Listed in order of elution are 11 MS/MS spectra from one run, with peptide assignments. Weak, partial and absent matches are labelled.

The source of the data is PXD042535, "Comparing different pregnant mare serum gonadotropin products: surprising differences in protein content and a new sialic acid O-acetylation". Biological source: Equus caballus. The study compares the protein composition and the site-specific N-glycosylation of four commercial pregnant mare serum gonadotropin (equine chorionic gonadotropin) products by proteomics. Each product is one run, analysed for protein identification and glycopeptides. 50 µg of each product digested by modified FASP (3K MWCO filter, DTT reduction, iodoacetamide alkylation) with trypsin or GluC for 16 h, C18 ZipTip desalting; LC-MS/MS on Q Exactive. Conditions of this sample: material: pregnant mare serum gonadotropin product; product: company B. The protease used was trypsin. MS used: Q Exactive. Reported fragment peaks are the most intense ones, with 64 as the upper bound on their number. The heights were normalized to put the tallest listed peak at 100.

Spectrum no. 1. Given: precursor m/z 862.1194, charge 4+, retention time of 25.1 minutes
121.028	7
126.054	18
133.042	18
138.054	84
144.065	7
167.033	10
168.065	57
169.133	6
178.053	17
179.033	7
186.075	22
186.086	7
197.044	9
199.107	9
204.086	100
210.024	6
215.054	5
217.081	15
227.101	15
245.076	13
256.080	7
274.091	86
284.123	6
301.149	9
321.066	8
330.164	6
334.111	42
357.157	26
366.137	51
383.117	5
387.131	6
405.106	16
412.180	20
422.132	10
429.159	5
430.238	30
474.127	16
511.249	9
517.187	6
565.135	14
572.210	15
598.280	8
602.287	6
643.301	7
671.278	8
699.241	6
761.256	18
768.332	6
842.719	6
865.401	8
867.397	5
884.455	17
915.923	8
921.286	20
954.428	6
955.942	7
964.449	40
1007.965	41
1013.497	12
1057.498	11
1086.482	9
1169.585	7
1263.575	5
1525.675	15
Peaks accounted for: 430.238 = y4, 602.287 = y6, 884.455 = y9, 1013.497 = y10, 1169.585 = y12, 865.401 = y17++, 915.923 = y18++, 964.449 = y19++, 643.301 = y19+++, 1007.965 = y20++, 1057.498 = y21++, 245.076 = b2, 405.106 = b3, 565.135 = b4, 761.256 = b6, 921.286 = b7, 955.942 = y19-NH3++, 217.081 = a2, 284.123 = int(PEG), 301.149 = int(KGD), 357.157 = int(C(+57.02)PV), 387.131 = int(C(+57.02)PE), 412.180 = int(PEGQ), 429.159 = int(PTDD), 511.249 = int(PEGQV), 517.187 = int(C(+57.02)C(+57.02)PV), 598.280 = int(PEGQVS), 133.042 = imm(C(cam))
Putative IDs:
1. DEC(+57.02)C(+57.02)PVC(+57.02)PEGQVSPTDDQTTGVEGPKGDTGPR - 0.90
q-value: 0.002
Protein: Collagen type I alpha 1 chain (COL1A1, A0A9L0RB71)
Protein's organism: Equus caballus
Order not fixed by the main ion series: D1-E2, P5-V6, P8-Q11, D16-T20, G21-V22, G24-K26, G27-D28, T29-R32

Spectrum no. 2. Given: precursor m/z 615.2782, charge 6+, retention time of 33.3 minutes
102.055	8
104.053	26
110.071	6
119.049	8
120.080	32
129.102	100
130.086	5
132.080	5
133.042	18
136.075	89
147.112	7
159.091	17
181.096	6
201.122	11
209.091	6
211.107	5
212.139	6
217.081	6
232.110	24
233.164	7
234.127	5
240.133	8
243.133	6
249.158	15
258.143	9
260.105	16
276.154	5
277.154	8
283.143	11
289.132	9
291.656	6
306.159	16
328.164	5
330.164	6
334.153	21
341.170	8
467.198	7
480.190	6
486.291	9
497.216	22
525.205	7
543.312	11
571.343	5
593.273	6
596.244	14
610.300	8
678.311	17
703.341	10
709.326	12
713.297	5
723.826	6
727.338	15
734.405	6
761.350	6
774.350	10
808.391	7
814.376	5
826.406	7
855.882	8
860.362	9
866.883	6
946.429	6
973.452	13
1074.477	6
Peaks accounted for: 147.112 = y1, 276.154 = y2, 486.291 = y4, 543.312 = y5, 703.341 = y6, 946.429 = y8, 1074.477 = y9, 723.826 = y12++, 774.350 = y13++, 855.882 = y14++, 727.338 = b6, 826.406 = b7, 866.883 = b15++, 129.102 = y1-H2O, 130.086 = y1-NH3, 258.143 = y2-H2O, 814.376 = y7-NH3, 593.273 = y10-NH3++, 525.205 = b4-H2O, 596.244 = b5-H2O, 709.326 = b6-H2O, 808.391 = b7-H2O, 102.055 = a1, 217.081 = int(SE), 232.110 = int(VC(+57.02)-CO), 243.133 = int(EI), 260.105 = int(VC(+57.02)), 330.164 = int(SEI), 104.053 = imm(M), 110.071 = imm(H), 120.080 = imm(F), 133.042 = imm(C(cam)), 136.075 = imm(Y)
Putative IDs:
1. EFHEAIVC(+57.02)VGMDKSEIMYTDEKQDQC(+57.02)GPLEK - 0.90
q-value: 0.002
Protein: Lipocalin/cytosolic fatty-acid binding domain-containing protein (LOC100050100, A0A9L0RPN5)
Protein's organism: Equus caballus
Order not fixed by the main ion series: E1-I6, C8-E15, I16-M17, D20-K22, D24-Q25, P28-L29

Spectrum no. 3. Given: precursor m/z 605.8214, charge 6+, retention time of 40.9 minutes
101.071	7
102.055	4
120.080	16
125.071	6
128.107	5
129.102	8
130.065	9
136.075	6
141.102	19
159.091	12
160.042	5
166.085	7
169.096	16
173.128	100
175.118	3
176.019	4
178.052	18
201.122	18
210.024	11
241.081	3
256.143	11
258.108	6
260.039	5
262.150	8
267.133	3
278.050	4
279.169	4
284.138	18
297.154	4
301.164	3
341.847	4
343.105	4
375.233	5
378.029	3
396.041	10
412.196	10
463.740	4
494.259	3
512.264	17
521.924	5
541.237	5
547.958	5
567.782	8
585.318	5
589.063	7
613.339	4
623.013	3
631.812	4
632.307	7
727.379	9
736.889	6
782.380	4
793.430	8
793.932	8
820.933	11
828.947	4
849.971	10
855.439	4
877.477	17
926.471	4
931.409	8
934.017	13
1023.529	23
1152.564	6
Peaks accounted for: 175.118 = y1, 262.150 = y2, 375.233 = y3, 613.339 = y5, 727.379 = y6, 855.439 = y7, 926.471 = y8, 463.740 = y8++, 1023.529 = y9, 512.264 = y9++, 341.847 = y9+++, 1152.564 = y10, 782.380 = y13++, 521.924 = y13+++, 201.122 = b2, 567.782 = y10-H2O++, 631.812 = y11-H2O++, 632.307 = y11-NH3++, 173.128 = a2, 141.102 = int(PA-CO), 169.096 = int(PA), 256.143 = int(PW-CO), 258.108 = int(QE), 284.138 = int(PW), 297.154 = int(PAQ), 412.196 = int(PWQ), 494.259 = int(PAPLD), 541.237 = int(PWQE), 101.071 = imm(Q), 102.055 = imm(E), 136.075 = imm(Y), 159.091 = imm(W)
Putative IDs:
1. SLPAPLDHINLHVRGGYILPWQEPAQNTHLSR - 0.90
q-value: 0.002
Protein: Maltase-glucoamylase (MGAM, A0A3Q2LDB5)
Protein's organism: Equus caballus
Order not fixed by the main ion series: S1-L2, P3-L19, P20-Q22, T28-H29

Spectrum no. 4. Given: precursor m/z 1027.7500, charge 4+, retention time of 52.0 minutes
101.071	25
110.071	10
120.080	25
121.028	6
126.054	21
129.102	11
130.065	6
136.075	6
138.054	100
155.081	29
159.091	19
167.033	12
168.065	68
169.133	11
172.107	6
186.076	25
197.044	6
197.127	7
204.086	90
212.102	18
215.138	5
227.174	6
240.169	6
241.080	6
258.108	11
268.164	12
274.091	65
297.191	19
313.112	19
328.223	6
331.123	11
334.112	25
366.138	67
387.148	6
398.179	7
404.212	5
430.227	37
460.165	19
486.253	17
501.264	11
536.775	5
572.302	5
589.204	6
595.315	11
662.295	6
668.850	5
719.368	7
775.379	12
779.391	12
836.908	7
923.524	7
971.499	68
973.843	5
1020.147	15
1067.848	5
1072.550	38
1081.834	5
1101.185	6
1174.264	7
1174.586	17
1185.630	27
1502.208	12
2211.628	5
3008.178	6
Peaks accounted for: 430.227 = y4, 501.264 = y5, 572.302 = y6, 719.368 = y7, 331.123 = b3, 460.165 = b4, 589.204 = b5, 129.102 = y1-H2O, 313.112 = b3-H2O, 101.071 = imm(Q), 110.071 = imm(H), 120.080 = imm(F)
Putative IDs:
1. DSQEEGPVEAFPLHLDLTTNPHGETLDVSFLFAAPGEK - 0.60

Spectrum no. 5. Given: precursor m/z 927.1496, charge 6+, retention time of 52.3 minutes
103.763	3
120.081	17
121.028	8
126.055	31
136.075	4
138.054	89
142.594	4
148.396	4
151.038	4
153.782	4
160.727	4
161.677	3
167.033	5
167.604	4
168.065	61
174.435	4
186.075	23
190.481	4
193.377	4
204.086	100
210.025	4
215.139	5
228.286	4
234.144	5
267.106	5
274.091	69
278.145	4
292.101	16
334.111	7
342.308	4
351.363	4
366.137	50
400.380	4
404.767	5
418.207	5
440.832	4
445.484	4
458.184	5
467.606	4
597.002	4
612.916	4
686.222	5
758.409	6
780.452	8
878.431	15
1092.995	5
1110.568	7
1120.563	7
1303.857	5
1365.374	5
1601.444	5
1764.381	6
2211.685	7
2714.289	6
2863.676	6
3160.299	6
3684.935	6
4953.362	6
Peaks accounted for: no assignments
Putative IDs: unidentified

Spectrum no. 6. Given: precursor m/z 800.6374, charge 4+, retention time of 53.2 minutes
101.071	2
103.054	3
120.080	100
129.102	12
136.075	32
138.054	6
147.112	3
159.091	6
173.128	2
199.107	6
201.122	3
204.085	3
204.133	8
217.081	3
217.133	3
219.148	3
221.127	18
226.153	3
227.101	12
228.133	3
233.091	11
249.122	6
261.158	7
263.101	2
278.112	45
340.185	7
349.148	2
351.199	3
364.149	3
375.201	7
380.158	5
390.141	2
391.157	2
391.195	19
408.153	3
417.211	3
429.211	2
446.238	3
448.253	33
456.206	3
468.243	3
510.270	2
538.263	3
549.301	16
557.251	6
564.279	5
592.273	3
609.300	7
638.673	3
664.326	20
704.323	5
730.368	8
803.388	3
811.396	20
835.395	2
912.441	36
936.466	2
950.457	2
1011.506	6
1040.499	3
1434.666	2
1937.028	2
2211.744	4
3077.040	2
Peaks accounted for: 147.112 = y1, 204.133 = y2, 351.199 = y3, 448.253 = y4, 549.301 = y5, 664.326 = y6, 811.396 = y7, 912.441 = y8, 1011.506 = y9, 278.112 = b2, 391.195 = b3, 538.263 = b4, 609.300 = b5, 835.395 = b7, 129.102 = y1-H2O, 592.273 = b5-NH3, 510.270 = a4, 173.128 = int(VT-CO), 199.107 = int(TP), 201.122 = int(VT), 217.081 = int(SE), 221.127 = int(TF-CO), 226.153 = int(PK), 227.101 = int(PE), 228.133 = int(NL), 249.122 = int(TF), 261.158 = int(LF), 263.101 = int(FD), 340.185 = int(PEI), 364.149 = int(SEF), 375.201 = int(NLF), 391.157 = int(QFD), 446.238 = int(NLFA), 468.243 = int(PEIQ), 557.251 = int(PKDSE), 704.323 = int(PKDSEF), 101.071 = imm(Q), 120.080 = imm(F), 136.075 = imm(Y)
Putative IDs:
1. YNLFAPEIQFDFPKDSEFVTFDTPFGK - 0.99
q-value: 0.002
Protein: CN hydrolase domain-containing protein (A0A9L0RVT4)
Protein's organism: Equus caballus
Order not fixed by the main ion series: Y1-N2, P6-E7, I8-F18

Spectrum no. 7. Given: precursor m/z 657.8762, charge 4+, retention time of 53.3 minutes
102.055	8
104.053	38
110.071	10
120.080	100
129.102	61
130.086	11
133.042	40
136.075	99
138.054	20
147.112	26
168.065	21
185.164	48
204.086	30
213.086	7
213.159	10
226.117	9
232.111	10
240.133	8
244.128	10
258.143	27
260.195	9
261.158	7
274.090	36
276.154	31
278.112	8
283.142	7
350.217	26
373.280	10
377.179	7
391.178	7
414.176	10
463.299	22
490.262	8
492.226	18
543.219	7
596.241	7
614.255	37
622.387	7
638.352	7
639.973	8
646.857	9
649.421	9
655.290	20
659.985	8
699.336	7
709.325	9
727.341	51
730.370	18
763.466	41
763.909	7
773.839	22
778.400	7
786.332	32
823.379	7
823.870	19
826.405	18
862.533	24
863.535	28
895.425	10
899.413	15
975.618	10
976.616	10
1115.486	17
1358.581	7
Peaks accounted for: 147.112 = y1, 260.195 = y2, 373.280 = y3, 649.421 = y5, 763.466 = y6, 862.533 = y7, 975.618 = y8, 213.159 = b2, 350.217 = b3, 463.299 = b4, 646.857 = b12++, 129.102 = y1-H2O, 130.086 = y1-NH3, 185.164 = a2, 377.179 = int(VNY), 490.262 = int(LVNY), 104.053 = imm(M), 110.071 = imm(H), 133.042 = imm(C(cam)), 136.075 = imm(Y), 976.616 = y8 M+1
Putative IDs:
1. IVHLVGGLC(+57.02)KNTMMVLVNYILLK - 0.99
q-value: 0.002
Protein: Serpin family A member 3 (SERPINA3, F6ZLR1)
Protein's organism: Equus caballus
Order not fixed by the main ion series: I1-V2, V5-T12, M13-V15, Y19-I20

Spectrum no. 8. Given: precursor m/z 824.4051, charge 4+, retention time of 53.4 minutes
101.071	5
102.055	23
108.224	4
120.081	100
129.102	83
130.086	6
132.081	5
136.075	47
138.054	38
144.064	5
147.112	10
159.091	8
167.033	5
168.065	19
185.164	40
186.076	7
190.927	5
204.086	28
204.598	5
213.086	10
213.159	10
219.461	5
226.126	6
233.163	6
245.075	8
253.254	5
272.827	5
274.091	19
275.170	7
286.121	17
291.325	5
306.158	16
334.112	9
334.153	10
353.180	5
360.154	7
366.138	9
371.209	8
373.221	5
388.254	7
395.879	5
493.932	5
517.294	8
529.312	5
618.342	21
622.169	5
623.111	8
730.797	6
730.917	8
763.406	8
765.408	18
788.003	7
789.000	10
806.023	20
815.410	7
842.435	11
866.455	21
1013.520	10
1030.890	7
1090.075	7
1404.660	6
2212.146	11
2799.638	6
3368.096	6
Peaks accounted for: 147.112 = y1, 275.170 = y2, 388.254 = y3, 517.294 = y4, 618.342 = y5, 765.408 = y6, 866.455 = y7, 1013.520 = y8, 1404.660 = y11, 529.312 = b5, 842.435 = b8, 130.086 = y1-NH3, 129.102 = a2, 213.086 = int(PD), 245.075 = int(DE), 286.121 = int(PGM), 360.154 = int(PDF), 373.221 = int(KPF), 101.071 = imm(Q), 102.055 = imm(E), 120.081 = imm(F), 136.075 = imm(Y)
Putative IDs:
1. GVKPFPSEQPDFPGMIYFDEFTFTELQK - 0.90
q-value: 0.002
Protein: CN hydrolase domain-containing protein (A0A9L0RVT4)
Protein's organism: Equus caballus
Order not fixed by the main ion series: G1-F5, P6-E8, Q9-Y17, F18-E20

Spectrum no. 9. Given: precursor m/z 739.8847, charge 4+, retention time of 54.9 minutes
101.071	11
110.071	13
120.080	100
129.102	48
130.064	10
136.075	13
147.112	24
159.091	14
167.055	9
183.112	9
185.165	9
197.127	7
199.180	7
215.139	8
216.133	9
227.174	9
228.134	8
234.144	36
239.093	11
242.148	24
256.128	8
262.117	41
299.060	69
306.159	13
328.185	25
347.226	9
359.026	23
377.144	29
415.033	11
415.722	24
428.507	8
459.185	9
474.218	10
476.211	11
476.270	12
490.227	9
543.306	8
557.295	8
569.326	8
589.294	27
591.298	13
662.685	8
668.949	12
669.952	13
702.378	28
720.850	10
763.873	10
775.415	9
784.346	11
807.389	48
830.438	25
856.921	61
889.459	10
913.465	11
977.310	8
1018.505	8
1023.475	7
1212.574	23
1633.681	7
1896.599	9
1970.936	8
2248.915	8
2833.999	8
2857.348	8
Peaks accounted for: 147.112 = y1, 234.144 = y2, 347.226 = y3, 476.270 = y4, 591.298 = y5, 775.415 = y7, 889.459 = y8, 1018.505 = y9, 1212.574 = y11, 763.873 = y14++, 807.389 = y15++, 856.921 = y16++, 913.465 = y17++, 262.117 = b2, 377.144 = b3, 476.211 = b4, 589.294 = b5, 702.378 = b6, 830.438 = b7, 129.102 = y1-H2O, 216.133 = y2-H2O, 459.185 = b4-NH3, 197.127 = int(TL-H2O), 199.180 = int(LL-CO), 215.139 = int(TL), 227.174 = int(LL), 228.134 = int(VQ), 242.148 = int(LQ), 328.185 = int(DVL), 101.071 = imm(Q), 110.071 = imm(H), 120.080 = imm(F)
Putative IDs:
1. FNDVLLQLSTLVSSVQGHENAIDEISK - 0.99
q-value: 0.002
Protein: Macrophage scavenger receptor 1 (MSR1, A0A3Q2HSD0)
Protein's organism: Equus caballus
Order not fixed by the main ion series: F1-N2, L8-T10, S14-Q16, G17-H18, A21-I22

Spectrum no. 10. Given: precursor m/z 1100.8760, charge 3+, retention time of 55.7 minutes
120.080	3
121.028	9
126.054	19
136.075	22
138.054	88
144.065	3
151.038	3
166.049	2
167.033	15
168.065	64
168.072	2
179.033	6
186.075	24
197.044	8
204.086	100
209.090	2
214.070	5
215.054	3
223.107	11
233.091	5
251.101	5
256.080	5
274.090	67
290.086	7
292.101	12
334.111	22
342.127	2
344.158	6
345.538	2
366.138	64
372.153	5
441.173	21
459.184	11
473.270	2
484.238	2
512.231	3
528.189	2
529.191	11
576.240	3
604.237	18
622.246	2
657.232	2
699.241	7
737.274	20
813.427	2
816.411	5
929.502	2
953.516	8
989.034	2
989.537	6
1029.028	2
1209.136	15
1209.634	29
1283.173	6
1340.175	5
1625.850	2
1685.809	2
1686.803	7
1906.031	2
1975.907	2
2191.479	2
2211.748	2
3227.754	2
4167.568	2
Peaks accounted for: 473.270 = y4, 816.411 = y8, 929.502 = y9, 1906.031 = y19, 953.516 = y19++, 989.034 = y20++, 1209.136 = y24++, 1340.175 = y26++, 209.090 = b2, 372.153 = b3, 459.184 = b4, 622.246 = b5, 737.274 = b6, 441.173 = b4-H2O, 604.237 = b5-H2O, 344.158 = a3, 120.080 = imm(F), 136.075 = imm(Y), 1209.634 = y24++ M+1
Putative IDs:
1. (-17.03)-QPYSYDFPEDVAPALGTSLSHLLGATNPTQK - 0.90
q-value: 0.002
Protein: Complement C2 (C2, A0A3Q2IDE0)
Protein's organism: Equus caballus
Order not fixed by the main ion series: Q1-P2, P8-V11, P13-L22, G24-N27, P28-K31

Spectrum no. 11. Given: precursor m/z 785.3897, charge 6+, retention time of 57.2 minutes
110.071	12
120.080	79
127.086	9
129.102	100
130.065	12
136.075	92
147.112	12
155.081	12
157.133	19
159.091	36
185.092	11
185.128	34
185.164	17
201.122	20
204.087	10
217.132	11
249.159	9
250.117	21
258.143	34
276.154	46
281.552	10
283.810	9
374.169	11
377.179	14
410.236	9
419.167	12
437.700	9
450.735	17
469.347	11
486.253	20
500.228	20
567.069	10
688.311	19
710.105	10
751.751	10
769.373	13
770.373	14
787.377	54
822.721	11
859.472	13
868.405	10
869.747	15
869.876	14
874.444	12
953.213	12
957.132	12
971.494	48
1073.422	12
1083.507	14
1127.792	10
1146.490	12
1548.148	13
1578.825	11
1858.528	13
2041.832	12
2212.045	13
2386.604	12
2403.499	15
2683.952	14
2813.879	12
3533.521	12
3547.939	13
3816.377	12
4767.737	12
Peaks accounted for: 147.112 = y1, 276.154 = y2, 1146.490 = y9, 688.311 = b6, 787.377 = b7, 450.735 = b8++, 971.494 = b9, 486.253 = b9++, 129.102 = y1-H2O, 258.143 = y2-H2O, 130.065 = y2-NH3++, 500.228 = y8-H2O++, 769.373 = b7-H2O, 201.122 = a2, 157.133 = int(LA-CO), 185.128 = int(LA), 374.169 = int(PFE), 377.179 = int(VNY), 110.071 = imm(H), 120.080 = imm(F), 136.075 = imm(Y), 159.091 = imm(W)
Putative IDs:
1. DLDKDTVLALVNYIFFKGTWEKPFEPEYTTEQDFHVDEK - 0.60